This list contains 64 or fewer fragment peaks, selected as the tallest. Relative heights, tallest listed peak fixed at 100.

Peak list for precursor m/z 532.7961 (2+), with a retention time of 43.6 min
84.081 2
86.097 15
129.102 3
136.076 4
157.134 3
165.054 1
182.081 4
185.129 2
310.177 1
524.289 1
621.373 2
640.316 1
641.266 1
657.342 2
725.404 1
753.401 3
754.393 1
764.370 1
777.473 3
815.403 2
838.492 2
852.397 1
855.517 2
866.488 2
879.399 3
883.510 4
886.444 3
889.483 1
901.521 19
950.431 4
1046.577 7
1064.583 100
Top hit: ASERGRLLY
ID confidence: 0.99
Competing matches: none found
Mods: none
Error: +0.2 ppm
Bond coverage: 4 of 8
Source protein: Aldehyde dehydrogenase 1A1 (ALDH1A1, P00352)
Species: Homo sapiens
Observed mass: 1063.578 Da
Order not fixed by the main ion series: A1-E3, G5-R6
Peak annotations:
84.081 2 ?
86.097 15 Imm-L/I
129.102 3 ?
136.076 4 Imm-Y
157.134 3 ?
165.054 1 ?
182.081 4 y(1)+
185.129 2 ?
310.177 1 ?
524.289 1 ?
621.373 2 y(5)+
640.316 1 b(6)-NH3+
641.266 1 ?
657.342 2 b(6)+
725.404 1 ?
753.401 3 b(7)-NH3+
754.393 1 ?
764.370 1 ?
777.473 3 y(6)+
815.403 2 ?
838.492 2 ?
852.397 1 ?
855.517 2 a(8)+
866.488 2 b(8)-NH3+
879.399 3 ?
883.510 4 b(8)+
886.444 3 ?
889.483 1 y(7)-NH3+
901.521 19 ?
950.431 4 ?
1046.577 7 ?
1064.583 100 p+

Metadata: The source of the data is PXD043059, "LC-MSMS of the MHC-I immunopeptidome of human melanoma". The specimen is from Homo sapiens. Recorded for this sample: extract: MHC class I immunoprecipitated peptides. Peptides analyzed as is, no protease digest. Run on orbitrap.